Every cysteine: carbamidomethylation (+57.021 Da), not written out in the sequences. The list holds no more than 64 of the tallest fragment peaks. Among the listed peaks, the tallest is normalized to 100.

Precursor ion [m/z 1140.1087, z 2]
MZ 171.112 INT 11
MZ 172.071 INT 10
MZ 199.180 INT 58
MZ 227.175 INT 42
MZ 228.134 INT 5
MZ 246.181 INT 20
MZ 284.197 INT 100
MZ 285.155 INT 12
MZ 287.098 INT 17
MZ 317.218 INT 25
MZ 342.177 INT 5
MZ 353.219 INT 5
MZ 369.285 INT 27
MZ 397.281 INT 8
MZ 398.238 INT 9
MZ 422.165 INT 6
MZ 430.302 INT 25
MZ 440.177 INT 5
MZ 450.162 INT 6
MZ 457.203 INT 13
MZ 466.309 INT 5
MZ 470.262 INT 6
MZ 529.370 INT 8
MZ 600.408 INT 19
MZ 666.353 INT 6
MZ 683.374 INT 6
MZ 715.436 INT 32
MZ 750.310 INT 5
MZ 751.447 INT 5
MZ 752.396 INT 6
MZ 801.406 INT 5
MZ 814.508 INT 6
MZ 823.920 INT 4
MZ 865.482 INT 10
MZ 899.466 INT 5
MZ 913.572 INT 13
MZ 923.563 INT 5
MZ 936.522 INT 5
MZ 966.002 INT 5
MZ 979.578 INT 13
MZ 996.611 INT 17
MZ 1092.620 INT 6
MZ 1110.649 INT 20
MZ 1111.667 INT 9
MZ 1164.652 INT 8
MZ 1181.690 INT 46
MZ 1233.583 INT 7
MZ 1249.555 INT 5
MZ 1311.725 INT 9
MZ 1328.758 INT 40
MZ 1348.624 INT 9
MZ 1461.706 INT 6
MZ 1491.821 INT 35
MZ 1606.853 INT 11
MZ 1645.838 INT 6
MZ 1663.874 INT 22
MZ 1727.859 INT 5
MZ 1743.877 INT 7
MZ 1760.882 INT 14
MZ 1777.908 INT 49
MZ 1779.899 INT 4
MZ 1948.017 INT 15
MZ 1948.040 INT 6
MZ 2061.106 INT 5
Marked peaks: no assignments
Call: no reliable match

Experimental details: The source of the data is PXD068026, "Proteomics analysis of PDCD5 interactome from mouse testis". The sample comes from Mus musculus. The study identifies proteins that interact with PDCD5 in mouse testis. PDCD5 was immunoprecipitated from wild type mouse testis and the co-purified proteins were identified by LC-MS/MS. Sample details: material: testis; genotype: wild type; extract: PDCD5 immunoprecipitate. For digestion, trypsin was used. The experiment used Q Exactive Plus as its mass spectrometer. Processing: isotope clusters collapsed and converted to charge 1; other peaks left as measured.